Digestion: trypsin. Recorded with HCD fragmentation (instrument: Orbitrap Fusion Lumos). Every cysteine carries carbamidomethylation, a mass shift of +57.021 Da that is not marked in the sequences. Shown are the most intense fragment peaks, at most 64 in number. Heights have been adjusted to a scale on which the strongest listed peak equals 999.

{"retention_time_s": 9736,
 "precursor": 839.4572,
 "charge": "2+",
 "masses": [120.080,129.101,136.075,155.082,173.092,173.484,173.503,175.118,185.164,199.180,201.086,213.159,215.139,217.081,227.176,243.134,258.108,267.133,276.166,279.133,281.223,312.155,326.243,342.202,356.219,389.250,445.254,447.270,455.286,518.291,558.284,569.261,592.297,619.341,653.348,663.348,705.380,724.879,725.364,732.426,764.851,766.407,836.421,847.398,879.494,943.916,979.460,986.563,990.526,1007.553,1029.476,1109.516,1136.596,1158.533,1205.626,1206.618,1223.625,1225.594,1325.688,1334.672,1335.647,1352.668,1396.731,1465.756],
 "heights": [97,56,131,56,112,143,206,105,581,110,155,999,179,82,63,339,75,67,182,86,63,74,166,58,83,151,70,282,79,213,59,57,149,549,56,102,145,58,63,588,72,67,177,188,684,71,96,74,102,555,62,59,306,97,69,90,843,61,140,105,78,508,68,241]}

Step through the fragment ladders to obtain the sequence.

The uncharged mass of the precursor at m/z 839.4572 (2+) is 1676.900 Da.

Here is the y series, read from the C-terminus and starting from water plus a proton (19.018):
y1 175.118: +156.100 = R
y2 276.166: +101.048 = T
y3 389.250: +113.084 = L/I
y4 518.291: +129.041 = E
y5 619.341: +101.050 = T
y6 732.426: +113.085 = L/I
y7 879.494: +147.068 = F
y8 1007.553: +128.059 = Q
y9 1136.596: +129.043 = E
y10 1223.625: +87.029 = S
y11 1352.668: +129.043 = E
y12 1465.756: +113.088 = L/I
How far from the last y ion to MH+? 212.15 = a gap (could be L/I + V, in either order)

The b-ion series, read from the N-terminus, with a start of 1.007 (one proton):
b2 213.159: +212.152 = a gap (could be L/I + V, in either order)
b3 326.243: +113.084 = L/I
b4 455.286: +129.043 = E

Reading, N- to C-terminus: <gap 212.152>LESEQFLTELTR (unresolved stretches are given as masses). I and L are not distinguished.

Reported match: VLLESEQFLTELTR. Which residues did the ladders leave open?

212.152: VL, 212.152 by calculation
Total: 1676.899 Da calculated, 1676.900 Da from the precursor.

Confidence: 99%
Peak identities:
120.08 F immonium
175.12 y1
185.16 a2
199.18 internal LL-CO
213.16 b2
215.14 internal LT
217.08 internal ES
227.18 internal LL
243.13 internal LE
258.11 internal EQ
276.17 y2
326.24 b3
356.22 internal LLE
389.25 y3
455.29 b4
518.29 y4
619.34 y5
653.35 b6-H2O
732.43 y6
879.49 y7
990.53 y8-NH3
1007.55 y8
1136.60 y9
1205.63 y10-H2O
1223.63 y10
1334.67 y11-H2O
1335.65 y11-NH3
1352.67 y11
1465.76 y12